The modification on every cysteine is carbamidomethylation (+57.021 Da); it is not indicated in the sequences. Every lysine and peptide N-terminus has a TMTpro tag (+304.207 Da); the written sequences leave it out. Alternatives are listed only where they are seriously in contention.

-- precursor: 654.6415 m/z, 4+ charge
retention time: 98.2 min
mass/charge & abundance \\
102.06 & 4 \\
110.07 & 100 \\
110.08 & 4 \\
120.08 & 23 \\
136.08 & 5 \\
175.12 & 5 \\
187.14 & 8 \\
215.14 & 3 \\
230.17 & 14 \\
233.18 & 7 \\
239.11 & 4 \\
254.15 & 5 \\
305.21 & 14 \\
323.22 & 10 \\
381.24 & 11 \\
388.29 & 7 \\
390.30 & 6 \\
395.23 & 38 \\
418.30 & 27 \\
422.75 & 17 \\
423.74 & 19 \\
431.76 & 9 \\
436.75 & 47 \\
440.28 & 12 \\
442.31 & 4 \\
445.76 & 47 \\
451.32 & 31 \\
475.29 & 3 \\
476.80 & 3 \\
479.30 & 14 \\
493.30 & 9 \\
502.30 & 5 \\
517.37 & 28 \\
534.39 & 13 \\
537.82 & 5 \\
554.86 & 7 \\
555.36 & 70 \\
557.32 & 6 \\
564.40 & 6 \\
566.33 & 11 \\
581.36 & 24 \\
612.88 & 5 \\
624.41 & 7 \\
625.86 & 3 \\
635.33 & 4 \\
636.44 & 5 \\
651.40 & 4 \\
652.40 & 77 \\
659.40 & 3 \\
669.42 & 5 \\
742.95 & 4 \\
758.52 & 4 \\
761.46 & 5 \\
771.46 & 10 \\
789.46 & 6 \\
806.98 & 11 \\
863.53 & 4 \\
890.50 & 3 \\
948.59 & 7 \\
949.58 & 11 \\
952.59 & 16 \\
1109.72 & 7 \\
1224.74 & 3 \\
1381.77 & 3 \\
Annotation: y1 at 451.32; y2++ at 442.31; y4 at 1109.72; y4++ at 555.36; y5 at 1224.74; y5++ at 612.88; y6++ at 669.42; y7++ at 742.95; y8++ at 771.46; y9++ at 806.98; y10++ at 863.53; b1 at 418.30; b2 at 581.36; b3 at 652.40; b4 at 789.46; b4++ at 395.23; b5 at 890.50; b5++ at 445.76; b6++ at 502.30; b7++ at 537.82; b8++ at 566.33; b5-H2O++ at 436.75; b6-H2O++ at 493.30; b8-H2O++ at 557.32; a1 at 390.30; a3 at 624.41; a4 at 761.46; internal TI-CO at 187.14; internal TI at 215.14; internal HT at 239.11; internal PEK at 659.40; imm. E at 102.06; imm. H at 110.07; imm. F at 120.08; imm. Y at 136.08; tag ion at 305.21
Peptide call: LYAHTIAGFLDPEKK
Chance of being right: 0.99
Formula: C104[13C]21H198N22[15N]6O31
Species: Homo sapiens
Residues the ladder does not order: P12-E13

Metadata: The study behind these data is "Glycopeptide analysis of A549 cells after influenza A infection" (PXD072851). Cells lysed in strong lysis buffer, trypsin digestion, TMT labelling, glycopeptide enrichment with phenylboronic acid beads (glyco proteome), off-line pre-fractionation, nano-LC-MS/MS on Orbitrap (Q Exactive Plus / Exploris 480). Sample details: organism: Homo sapiens; influenza A virus; strain: A549; material: cells; fraction: F14. Proteolytic enzyme: trypsin. Fragmentation: HCD.